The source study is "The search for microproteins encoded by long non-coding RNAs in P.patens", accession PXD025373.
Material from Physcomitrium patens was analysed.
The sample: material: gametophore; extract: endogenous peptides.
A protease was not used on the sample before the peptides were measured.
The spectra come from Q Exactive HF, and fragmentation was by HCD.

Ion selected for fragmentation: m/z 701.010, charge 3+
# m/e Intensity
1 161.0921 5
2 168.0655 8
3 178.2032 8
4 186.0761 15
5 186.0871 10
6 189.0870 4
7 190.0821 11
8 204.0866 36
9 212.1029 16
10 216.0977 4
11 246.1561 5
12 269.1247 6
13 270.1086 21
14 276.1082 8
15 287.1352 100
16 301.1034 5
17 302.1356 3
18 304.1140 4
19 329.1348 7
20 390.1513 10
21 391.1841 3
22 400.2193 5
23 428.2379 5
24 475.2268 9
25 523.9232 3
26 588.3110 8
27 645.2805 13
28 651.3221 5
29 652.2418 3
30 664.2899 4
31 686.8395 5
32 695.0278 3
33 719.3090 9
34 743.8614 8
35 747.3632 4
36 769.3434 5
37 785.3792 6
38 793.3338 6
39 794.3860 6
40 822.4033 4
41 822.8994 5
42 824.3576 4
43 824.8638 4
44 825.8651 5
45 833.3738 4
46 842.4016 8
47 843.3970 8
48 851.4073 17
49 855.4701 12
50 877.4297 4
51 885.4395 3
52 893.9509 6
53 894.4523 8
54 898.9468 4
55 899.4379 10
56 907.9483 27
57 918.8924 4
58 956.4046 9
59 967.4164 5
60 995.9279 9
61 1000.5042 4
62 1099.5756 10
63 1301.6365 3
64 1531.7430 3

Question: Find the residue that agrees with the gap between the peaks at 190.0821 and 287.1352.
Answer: With a residue mass of 97.0528, proline (P) matches the gap of 97.0531.

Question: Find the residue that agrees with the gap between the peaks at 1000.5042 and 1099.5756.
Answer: Observed difference: 99.0714. Matching residue: valine (V). Residue mass: 99.0684.

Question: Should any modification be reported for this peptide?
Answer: No modifications to list.

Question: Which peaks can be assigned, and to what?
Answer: y2 = 190.0821 | y3 = 287.1352 | y4 = 400.2193 | b2 = 186.0871 | b10 = 1000.5042 | b11 = 1099.5756 | b13 = 1301.6365 | b13++ = 651.3221 | b14++ = 686.8395 | b15++ = 743.8614 | b16++ = 794.3860 | b17++ = 851.4073 | b18++ = 907.9483 | y3-H2O = 269.1247 | y3-NH3 = 270.1086 | b16-H2O++ = 785.3792 | b17-H2O++ = 842.4016 | b18-H2O++ = 898.9468 | b18-NH3++ = 899.4379 | int PN = 212.1029 | int NT = 216.0977 | int VSD = 302.1356

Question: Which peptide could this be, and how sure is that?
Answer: ANVKSKADDAVSDANTNLPNG
Assignment confidence: 0.99
Other possibilities: none found

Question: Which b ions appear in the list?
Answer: b2, b10, b11, b13, b14, b15, b16, b17 and b18.

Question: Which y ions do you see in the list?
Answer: y2, y3 and y4.

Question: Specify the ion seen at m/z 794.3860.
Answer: Identity of m/z 794.3860: b16++ - the first 16 residues (ANVKSKADDAVSDANT), charge 2+.